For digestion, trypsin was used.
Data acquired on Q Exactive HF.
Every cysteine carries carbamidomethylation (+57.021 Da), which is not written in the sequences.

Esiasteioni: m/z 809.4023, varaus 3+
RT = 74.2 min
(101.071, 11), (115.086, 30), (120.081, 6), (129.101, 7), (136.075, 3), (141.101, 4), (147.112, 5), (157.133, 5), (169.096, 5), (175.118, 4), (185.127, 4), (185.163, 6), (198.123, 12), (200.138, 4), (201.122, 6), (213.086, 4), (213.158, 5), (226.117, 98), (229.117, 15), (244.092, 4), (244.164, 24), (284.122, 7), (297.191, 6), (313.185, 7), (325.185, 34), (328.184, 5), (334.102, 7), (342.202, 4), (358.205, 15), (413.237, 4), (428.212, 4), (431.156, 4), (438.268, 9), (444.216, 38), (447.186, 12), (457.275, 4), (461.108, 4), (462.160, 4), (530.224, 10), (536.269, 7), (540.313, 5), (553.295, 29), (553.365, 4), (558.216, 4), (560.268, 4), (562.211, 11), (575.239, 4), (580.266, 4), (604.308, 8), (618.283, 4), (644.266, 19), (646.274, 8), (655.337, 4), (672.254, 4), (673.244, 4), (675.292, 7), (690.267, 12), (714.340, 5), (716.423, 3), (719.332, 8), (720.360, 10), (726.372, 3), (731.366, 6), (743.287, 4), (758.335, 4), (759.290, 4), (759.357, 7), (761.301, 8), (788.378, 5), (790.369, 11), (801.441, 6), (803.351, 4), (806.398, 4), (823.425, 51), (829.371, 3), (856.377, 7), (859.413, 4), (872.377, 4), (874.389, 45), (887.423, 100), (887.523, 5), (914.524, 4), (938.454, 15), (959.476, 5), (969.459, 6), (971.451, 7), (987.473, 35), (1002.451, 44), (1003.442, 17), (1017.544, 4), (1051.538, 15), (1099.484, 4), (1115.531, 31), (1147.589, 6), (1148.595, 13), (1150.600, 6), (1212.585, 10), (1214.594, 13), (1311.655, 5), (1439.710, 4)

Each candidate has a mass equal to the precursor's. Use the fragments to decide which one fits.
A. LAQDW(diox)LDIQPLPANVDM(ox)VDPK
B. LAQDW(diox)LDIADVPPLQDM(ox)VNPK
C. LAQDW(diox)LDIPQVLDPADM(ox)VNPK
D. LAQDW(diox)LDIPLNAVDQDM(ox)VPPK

Answer: C

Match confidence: 90%
Annotation: y1 (147.11), y2 (244.16), y3 (358.21), y4 (457.28), y5 (604.31), y6 (719.33), y7 (790.37), y8 (887.42), y8++ (444.22), y9 (1002.45), y10 (1115.53), y11 (1214.59), y13 (1439.71), y13++ (720.36), b2 (185.13), b3 (313.19), b4 (428.21), b5 (646.27), b6 (759.36), b7 (874.39), b8 (987.47), b10 (1212.59), b11 (1311.66), y1-H2O (129.10), y5-CH4SO (540.31), y6-CH4SO (655.34), y7-CH4SO (726.37), y8-CH4SO (823.43), y9-CH4SO (938.45), y10-CH4SO (1051.54), y11-CH4SO (1150.60), b7-H2O (856.38), b8-H2O (969.46), a2 (157.13), a5 (618.28), a6 (731.37), a8 (959.48), internal PA-CO (141.10), internal PA (169.10), internal VL-CO (185.16), internal PQ-CO (198.12), internal LD-CO (201.12), internal DP (213.09), internal VL (213.16), internal PQ (226.12), internal LD (229.12), internal QD (244.09), internal DPA (284.12), internal PQV (325.19), internal VLD (328.18), internal DW(diox) (334.10), internal LDI (342.20), internal PADM(ox) (431.16), internal IPQV (438.27), internal DW(diox)L (447.19), internal QDW(diox) (462.16), internal PADM(ox)V (530.22), internal PQVLD (553.30), internal W(diox)LDI (560.27), internal DW(diox)LD (562.21), internal QDW(diox)L (575.24), internal PADM(ox)VN (644.27), Q immonium (101.07)